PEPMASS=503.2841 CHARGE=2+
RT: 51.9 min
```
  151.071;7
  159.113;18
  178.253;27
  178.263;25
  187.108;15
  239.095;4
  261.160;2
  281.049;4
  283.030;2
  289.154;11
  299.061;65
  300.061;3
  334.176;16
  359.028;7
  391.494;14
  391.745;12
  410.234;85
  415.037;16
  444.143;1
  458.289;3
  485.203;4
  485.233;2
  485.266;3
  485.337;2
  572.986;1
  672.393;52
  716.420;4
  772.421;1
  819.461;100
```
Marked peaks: y6 672.393, y7 819.461, y7^2 410.234, b2 187.108, b3 334.176, b7 772.421, a2 159.113
Proposed peptide: SVFPEVISK, probability 90%
Molecular formula: C47H76N10O14 | Calculated monoisotopic mass: 1004.5542 Da | Explained intensity: 57% | From protein: FRAS1-related extracellular matrix protein 3 (FREM3, P0C091) | Organism: Homo sapiens | Observed mass: 1004.554 Da | Residues the ladder does not order: S1-V2, P4-I7, S8-K9

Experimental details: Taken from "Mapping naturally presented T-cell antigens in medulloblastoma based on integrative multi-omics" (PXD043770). Sample: Homo sapiens. Conditions of this sample: material: brain tumor tissue; clinical group: medulloblastoma; extract: HLA class I immunoprecipitation (W6/32). These peptides were analyzed without prior protease digestion. Mass spectrometer Orbitrap Fusion Lumos, fragmentation CID.